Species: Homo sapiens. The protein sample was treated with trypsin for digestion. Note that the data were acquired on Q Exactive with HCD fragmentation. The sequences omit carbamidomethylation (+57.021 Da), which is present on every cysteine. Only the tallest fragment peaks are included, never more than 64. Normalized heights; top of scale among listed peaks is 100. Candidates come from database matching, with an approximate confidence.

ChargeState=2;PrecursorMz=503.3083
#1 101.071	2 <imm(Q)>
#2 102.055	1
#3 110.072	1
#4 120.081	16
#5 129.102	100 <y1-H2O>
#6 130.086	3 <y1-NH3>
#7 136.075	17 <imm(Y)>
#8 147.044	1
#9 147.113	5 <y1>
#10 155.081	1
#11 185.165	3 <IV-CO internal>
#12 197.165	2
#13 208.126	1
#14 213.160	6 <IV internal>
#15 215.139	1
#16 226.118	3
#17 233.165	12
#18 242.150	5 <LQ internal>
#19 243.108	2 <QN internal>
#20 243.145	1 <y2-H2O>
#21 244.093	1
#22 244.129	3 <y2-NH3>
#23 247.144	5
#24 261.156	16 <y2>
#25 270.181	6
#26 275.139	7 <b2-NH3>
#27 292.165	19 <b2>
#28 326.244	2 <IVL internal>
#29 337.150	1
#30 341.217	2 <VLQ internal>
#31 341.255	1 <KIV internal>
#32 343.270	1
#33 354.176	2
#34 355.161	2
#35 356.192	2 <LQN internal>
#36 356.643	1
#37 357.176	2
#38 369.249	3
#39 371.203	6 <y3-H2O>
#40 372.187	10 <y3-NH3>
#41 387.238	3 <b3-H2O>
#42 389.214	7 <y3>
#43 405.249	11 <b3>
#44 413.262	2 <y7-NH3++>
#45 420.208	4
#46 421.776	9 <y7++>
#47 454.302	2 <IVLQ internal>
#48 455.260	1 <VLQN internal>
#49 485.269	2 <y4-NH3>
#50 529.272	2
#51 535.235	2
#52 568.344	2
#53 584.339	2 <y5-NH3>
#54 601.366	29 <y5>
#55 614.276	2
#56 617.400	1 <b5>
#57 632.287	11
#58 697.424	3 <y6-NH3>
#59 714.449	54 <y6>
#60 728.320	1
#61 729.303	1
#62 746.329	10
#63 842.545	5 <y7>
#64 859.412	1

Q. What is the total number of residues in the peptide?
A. A total of 8 residues.

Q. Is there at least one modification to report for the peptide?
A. Modifications to report: none.

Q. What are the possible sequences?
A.
  YKIVLQNK (confidence 0.99)

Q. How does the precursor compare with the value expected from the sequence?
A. m/z (calc) = 503.3082; error = +0.2 ppm.

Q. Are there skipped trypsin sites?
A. The peptide has 1, after K2.